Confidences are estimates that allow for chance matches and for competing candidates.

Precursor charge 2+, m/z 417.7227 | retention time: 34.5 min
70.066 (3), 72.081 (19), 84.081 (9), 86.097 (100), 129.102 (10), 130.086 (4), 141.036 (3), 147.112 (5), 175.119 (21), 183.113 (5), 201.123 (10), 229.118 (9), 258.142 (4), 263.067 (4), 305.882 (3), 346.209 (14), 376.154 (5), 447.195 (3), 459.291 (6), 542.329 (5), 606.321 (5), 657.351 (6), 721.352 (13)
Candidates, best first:
1. LDM(+15.99)IAQK (confidence 0.99)
Modified residues: oxidation on M3
Elemental formula: C35H63N9O12S
Theoretical neutral mass: 833.4317 Da
Explained intensity: 79%
Cleavages seen: 5 of 6
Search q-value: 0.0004
Source protein: Eukaryotic translation initiation factor 3 subunit A (RPG1, P38249)
Measured neutral mass: 833.431 Da
Peaks accounted for:
84.081: imm K-NH3
86.097: imm L/I
129.102: y1-H2O
130.086: y1-NH3
147.112: y1
201.123: a2
229.118: b2
258.142: y2-NH3
263.067: internal-DM(+15.99)
346.209: y3
376.154: b3
459.291: y4
542.329: y5-CH4SO
606.321: y5
657.351: y6-CH4SO
721.352: y6

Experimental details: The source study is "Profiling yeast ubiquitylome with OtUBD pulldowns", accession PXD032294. The sample was prepared from Saccharomyces cerevisiae. Recorded for this sample: material: whole cell lysate, affinity pulldown eluate; medium: YPD; time: mid-exponential phase. Proteins were proteolysed with trypsin. Analysis was carried out on Q Exactive.